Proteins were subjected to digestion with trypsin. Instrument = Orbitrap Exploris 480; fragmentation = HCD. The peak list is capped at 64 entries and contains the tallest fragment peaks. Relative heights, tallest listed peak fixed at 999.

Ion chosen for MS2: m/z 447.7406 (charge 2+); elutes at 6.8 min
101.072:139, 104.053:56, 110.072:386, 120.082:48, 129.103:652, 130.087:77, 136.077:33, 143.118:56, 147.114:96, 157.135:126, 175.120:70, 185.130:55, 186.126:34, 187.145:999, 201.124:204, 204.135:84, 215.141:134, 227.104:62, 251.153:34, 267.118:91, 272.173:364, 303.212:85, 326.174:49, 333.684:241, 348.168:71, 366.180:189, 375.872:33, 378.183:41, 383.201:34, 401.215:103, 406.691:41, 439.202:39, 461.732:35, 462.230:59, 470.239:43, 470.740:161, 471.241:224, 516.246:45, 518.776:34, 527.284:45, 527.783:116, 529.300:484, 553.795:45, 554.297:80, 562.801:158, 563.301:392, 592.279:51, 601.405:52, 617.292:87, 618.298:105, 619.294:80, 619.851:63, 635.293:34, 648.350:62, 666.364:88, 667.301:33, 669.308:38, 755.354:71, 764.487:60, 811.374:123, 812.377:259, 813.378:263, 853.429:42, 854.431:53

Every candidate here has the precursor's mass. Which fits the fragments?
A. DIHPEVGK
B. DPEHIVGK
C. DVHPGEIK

A. b and y ions with a match: 7 for A, 3 for B and 1 for C.

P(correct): 99%
Fragment assignments:
m/z 110.072: immonium H
m/z 129.103: y1-H2O
m/z 130.087: y1-NH3
m/z 147.114: y1
m/z 186.126: y2-H2O
m/z 201.124: a2
m/z 204.135: y2
m/z 326.174: int. PEV
m/z 333.684: y6++
m/z 348.168: b3-H2O
m/z 366.180: b3
m/z 529.300: y5
m/z 592.279: b5
m/z 648.350: y6-H2O
m/z 666.364: y6
Likely also present: TLALKGHTDEPR [z=3] - y1 175.120, b2 215.141, y2 272.173, y3 401.215, y4 516.246, y5 617.292, y7 811.374